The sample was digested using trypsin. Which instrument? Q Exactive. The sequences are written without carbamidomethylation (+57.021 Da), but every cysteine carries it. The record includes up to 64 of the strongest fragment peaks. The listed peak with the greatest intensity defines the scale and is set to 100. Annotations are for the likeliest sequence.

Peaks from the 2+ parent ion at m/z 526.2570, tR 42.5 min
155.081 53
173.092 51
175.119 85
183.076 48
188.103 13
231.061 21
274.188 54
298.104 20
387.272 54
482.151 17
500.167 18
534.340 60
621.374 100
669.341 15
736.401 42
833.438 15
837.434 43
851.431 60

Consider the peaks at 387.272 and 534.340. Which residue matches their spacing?
Observed difference: 147.068. Matching residue: phenylalanine (F). Residue mass: 147.068.

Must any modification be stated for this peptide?
No, there is none to report.

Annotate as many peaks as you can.
175.119 y1 | 274.188 y2 | 387.272 y3 | 534.340 y4 | 621.374 y5 | 736.401 y6 | 851.431 y7 | 183.076 b2-H2O | 298.104 b3-H2O | 500.167 b5-H2O | 173.092 a2 | 231.061 int DD

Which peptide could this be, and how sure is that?
EADDSFLVR (99%)

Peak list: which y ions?
y1, y2, y3, y4, y5, y6 and y7.